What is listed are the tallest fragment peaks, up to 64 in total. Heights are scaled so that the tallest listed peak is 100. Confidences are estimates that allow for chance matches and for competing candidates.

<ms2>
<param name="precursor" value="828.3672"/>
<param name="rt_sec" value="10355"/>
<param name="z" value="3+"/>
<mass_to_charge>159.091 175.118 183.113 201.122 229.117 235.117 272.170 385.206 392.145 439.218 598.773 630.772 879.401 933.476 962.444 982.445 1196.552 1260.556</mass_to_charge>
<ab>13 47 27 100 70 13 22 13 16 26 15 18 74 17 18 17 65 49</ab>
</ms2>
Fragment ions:
m/z 175.12: y1
m/z 201.12: a2
m/z 229.12: b2
m/z 235.12: internal-PH
m/z 392.15: internal-EFD
m/z 439.22: b4-H2O
m/z 630.77: y10++
m/z 879.40: y7
m/z 962.44: y8-CH4SO
m/z 1196.55: y10-CH4SO
m/z 1260.56: y10
Matches: {"EVLDVEFDEFPHM(+15.99)PFEEAMR": "60%"}

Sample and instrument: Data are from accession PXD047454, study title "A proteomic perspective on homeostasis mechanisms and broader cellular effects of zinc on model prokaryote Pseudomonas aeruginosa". The origin of the sample is Pseudomonas aeruginosa PAO1. Sample details: material: cells; medium: M9 minimal medium; time: 16 h (mid-log phase). Protease: trypsin. The spectra were recorded on Q Exactive.